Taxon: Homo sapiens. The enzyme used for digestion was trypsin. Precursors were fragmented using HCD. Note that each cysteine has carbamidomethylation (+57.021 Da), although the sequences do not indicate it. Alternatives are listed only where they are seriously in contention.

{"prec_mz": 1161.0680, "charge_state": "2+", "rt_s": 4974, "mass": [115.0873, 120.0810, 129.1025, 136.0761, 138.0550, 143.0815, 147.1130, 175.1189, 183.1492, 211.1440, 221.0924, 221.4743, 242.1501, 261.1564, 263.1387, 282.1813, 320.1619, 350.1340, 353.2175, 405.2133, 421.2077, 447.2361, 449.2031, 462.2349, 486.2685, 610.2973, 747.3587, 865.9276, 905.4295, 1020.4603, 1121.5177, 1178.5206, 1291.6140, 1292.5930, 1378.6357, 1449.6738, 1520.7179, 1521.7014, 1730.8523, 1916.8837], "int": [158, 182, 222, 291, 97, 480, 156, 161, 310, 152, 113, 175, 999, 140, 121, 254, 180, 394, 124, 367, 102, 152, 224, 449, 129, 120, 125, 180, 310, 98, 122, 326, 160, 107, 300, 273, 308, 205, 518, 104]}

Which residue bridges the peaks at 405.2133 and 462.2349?
Gap: 57.0216 | Match: glycine (G) | Residue mass: 57.0215

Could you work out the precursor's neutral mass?
Neutral mass: 2320.121 Da; formula: (m/z − 1.00728) × 2.

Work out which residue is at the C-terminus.
K = lysine.

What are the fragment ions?
147.11 is y1 +K, 261.16 is y2 +N, 447.24 is y3 +W, 610.30 is y4 +Y, 747.36 is y5 +H, 905.43 is y7 +GT, 1020.46 is y8 +D, 1121.52 is y9 +T, 1178.52 is y10 +G, 1291.61 is y11 +L, 1378.64 is y12 +S, 1449.67 is y13 +A, 1520.72 is y14 +A, 1730.85 is y16 +PI, 865.93 is y16(2+), 143.08 is b1 +[Carbamyl]-V, 242.15 is b2 +V, 405.21 is b3 +Y, 462.23 is b4 +G, 129.10 is y1-18, 115.09 is a1, 183.15 is internal-PI-28, 211.14 is internal-PI, 221.09 is internal-YG, 263.14 is internal-VY, 282.18 is internal-PIA, 320.16 is internal-VYG, 350.13 is internal-YGE, 353.22 is internal-PIAA, 449.20 is internal-VYGE, 136.08 is imm(Y)

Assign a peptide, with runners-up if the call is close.
[Carbamyl]-VVYGEPIAASLGTDGTHYWNK - very strong

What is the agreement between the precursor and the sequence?
The error is +3.9 ppm, given a calculated m/z of 1161.0635.

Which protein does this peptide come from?
Dihydropyrimidinase (DPYS, Q14117), residues 267 to 287.

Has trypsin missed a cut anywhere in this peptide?
The peptide contains none.